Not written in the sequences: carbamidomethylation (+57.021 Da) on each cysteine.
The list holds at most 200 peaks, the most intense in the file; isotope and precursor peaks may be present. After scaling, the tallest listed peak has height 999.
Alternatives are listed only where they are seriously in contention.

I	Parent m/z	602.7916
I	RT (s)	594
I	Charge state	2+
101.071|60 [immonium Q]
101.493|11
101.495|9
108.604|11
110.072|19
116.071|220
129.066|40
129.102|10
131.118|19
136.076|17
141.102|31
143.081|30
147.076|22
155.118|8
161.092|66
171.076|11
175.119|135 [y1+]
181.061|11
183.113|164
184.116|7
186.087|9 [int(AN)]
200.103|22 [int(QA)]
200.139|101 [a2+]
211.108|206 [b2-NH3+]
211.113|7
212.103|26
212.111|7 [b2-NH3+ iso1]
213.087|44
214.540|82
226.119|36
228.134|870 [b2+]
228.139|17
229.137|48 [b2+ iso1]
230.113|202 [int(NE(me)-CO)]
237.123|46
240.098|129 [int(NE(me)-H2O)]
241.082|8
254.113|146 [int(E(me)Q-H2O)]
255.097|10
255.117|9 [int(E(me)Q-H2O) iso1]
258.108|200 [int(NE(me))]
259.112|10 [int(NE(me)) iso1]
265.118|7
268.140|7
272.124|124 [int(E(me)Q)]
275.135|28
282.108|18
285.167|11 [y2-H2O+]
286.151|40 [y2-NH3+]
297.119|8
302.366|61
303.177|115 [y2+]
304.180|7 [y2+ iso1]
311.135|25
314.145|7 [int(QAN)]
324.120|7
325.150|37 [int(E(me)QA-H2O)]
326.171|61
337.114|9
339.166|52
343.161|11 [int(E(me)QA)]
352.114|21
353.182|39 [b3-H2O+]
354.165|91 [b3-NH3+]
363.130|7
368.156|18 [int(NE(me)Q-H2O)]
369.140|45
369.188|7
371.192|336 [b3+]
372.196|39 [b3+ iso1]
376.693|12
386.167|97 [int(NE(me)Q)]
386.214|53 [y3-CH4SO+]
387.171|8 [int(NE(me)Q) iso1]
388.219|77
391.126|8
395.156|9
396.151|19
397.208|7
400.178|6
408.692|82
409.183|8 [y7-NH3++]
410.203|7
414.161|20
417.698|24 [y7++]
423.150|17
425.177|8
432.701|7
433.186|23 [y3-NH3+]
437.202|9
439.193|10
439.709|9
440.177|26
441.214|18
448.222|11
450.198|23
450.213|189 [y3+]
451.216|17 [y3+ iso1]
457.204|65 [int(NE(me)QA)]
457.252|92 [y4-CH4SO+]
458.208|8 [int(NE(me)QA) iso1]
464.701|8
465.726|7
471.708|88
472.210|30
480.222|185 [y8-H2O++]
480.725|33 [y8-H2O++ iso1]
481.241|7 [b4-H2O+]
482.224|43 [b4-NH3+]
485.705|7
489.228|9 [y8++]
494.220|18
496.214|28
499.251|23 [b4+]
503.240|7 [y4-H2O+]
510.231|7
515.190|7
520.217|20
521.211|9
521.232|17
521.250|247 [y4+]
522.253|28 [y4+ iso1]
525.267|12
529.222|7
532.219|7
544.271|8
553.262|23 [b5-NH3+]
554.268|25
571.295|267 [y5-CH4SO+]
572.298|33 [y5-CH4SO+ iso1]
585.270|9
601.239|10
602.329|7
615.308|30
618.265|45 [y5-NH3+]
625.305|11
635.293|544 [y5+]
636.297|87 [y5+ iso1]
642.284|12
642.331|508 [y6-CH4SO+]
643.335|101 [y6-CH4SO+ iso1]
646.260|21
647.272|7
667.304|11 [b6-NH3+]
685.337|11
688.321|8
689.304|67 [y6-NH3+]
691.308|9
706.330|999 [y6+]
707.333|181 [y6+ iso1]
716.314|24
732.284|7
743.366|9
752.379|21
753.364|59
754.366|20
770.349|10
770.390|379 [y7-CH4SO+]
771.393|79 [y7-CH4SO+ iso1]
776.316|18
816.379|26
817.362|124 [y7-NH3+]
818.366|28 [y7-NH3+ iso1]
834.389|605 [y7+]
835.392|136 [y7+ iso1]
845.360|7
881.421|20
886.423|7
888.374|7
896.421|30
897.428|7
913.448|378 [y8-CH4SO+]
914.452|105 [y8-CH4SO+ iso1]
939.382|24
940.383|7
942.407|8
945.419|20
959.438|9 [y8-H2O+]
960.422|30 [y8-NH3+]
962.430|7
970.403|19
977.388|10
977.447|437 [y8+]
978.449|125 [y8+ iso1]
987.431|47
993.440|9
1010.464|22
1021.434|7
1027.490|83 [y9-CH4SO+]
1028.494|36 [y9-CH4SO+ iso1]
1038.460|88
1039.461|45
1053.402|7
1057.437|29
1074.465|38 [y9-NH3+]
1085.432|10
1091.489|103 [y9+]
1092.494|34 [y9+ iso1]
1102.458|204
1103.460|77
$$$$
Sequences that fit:
1) INE(me)QANAM(ox)QR (prob. 90%)
Modifications: methylation on E3 and oxidation on M8 | Monoisotopic mass: 1203.5666 Da | Error: +1.7 ppm | Share of listed intensity explained: 76% | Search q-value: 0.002 | Precursor neutral mass: 1203.569 Da | Residues the ladder does not order: none

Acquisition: Organism(s): Legionella pneumophila. Proteins were subjected to digestion with trypsin. Which instrument and fragmentation? Q Exactive and HCD.